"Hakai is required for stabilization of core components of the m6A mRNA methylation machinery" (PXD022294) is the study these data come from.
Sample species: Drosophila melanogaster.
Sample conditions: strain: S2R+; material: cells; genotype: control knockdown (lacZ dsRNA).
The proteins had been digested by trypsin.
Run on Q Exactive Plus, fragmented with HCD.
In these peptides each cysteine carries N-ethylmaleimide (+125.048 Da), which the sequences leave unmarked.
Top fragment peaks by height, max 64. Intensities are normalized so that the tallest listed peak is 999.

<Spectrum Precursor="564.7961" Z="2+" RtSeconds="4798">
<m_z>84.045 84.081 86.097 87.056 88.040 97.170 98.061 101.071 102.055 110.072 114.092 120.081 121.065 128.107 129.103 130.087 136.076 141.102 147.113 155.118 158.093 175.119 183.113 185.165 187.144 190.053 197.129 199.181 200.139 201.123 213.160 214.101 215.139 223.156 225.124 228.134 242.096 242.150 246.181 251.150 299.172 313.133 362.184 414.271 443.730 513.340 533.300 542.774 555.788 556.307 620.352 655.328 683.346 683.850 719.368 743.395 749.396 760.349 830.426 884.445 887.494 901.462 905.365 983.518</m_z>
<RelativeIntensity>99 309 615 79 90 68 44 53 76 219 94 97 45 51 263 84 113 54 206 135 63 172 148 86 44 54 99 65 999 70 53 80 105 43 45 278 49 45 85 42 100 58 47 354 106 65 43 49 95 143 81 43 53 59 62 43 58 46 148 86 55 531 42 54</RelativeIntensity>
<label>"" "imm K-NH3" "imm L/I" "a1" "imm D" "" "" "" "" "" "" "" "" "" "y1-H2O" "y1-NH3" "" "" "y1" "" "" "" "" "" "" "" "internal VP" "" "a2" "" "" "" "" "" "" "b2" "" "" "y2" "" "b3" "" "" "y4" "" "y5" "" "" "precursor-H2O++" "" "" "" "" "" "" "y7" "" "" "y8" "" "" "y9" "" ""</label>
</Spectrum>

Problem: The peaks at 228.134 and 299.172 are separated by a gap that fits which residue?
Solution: A residue mass of 71.037, that of alanine (A), matches the observed gap of 71.038.

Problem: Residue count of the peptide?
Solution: Residue count: 11.

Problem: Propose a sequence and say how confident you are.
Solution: NIASDDVPAVK (prob. 0.99)

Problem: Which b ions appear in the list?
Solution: b2 and b3.

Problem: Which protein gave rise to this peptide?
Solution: LD13895p (velo, Q9VRY4), residues 1551 to 1561.

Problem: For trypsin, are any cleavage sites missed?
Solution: No missed cleavages.